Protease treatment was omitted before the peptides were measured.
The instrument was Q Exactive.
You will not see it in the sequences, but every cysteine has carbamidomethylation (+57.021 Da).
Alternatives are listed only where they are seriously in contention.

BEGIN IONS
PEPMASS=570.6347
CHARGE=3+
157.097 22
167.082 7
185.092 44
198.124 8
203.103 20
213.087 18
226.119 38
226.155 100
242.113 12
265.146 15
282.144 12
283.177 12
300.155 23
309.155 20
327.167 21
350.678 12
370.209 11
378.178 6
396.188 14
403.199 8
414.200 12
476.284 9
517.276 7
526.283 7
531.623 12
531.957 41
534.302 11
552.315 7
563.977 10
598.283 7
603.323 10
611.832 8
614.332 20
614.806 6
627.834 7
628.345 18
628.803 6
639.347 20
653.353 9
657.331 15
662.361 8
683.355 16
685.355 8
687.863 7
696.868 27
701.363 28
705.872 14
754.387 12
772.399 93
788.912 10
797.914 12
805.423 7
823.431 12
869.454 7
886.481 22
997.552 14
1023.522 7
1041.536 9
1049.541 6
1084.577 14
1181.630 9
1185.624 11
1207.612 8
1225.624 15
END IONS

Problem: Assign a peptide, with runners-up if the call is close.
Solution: SGPKPFSAPKPQTSPSP, 0.99

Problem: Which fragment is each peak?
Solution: 226.155 internal-PK | 772.399 b8 | 185.092 y2-H2O | 226.119 internal-PQ | 701.363 b7 | 696.868 b14-H2O 2+ | 300.155 y3 | 327.167 internal-PQT | 309.155 internal-PQT-H2O | 203.103 y2 | 639.347 internal-PKPQTS | 614.332 b6 | 628.345 internal-PKPFSA | 683.355 b7-H2O | 1225.624 y12-H2O | 997.552 b10 | 705.872 b14 2+ | 282.144 y3-H2O | 242.113 b3 | 823.431 y8-H2O | 283.177 internal-GPK | 797.914 b16 2+ | 414.200 internal-PQTS | 370.209 b4 | 603.323 b12-NH3 2+ | 788.912 b16-H2O 2+ | 653.353 b13-H2O 2+ | 198.124 internal-PQ-CO | 403.199 internal-PFSA | 662.361 b13 2+ | 611.832 b12 2+ | 552.315 internal-PKPQT | 869.454 b9 | 598.283 y6-H2O